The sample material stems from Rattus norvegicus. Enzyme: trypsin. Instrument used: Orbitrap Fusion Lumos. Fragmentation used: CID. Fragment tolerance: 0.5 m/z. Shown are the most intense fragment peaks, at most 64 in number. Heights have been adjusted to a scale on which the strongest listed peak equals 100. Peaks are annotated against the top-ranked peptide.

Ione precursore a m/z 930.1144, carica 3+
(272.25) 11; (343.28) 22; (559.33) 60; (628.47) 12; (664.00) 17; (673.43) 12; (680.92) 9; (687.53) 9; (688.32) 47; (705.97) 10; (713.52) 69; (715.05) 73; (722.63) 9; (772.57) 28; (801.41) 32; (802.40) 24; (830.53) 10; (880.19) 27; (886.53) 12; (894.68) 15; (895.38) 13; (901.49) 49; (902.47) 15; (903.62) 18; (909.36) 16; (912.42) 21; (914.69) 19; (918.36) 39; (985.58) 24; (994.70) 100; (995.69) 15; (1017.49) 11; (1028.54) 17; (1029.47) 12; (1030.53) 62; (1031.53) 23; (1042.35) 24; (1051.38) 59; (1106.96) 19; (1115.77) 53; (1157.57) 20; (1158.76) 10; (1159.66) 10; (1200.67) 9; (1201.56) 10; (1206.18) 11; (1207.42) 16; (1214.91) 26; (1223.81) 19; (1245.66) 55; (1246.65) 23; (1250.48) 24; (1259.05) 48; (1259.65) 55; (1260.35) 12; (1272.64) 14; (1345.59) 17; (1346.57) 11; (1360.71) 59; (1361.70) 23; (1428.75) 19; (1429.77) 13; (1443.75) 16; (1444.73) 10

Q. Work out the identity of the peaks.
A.
- y2, 272.25
- y5, 559.33
- y6, 688.32
- y7, 801.41
- y9, 1028.54
- y13, 1428.75
- y13++, 715.05
- y14++, 772.57
- y16++, 880.19
- b5, 687.53
- b7, 901.49
- b8, 1030.53
- b10, 1245.66
- b11, 1360.71
- b14++, 830.53
- b17++, 994.70
- b19++, 1115.77
- b22++, 1259.05
- y13-H2O++, 705.97
- b1 or y3, 343.28
- y19++ or b18++, 1051.38
- b21++ or y23++, 1223.81
- b7 isotope, 902.47
- y9 isotope, 1029.47
- b8 isotope, 1031.53
- b10 isotope, 1246.65
- b11 isotope, 1361.70
- y13 isotope, 1429.77

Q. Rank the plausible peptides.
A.
1. (+229.16)-LGSEADVESQDPDSTNLLESEAPR (confidence 0.99)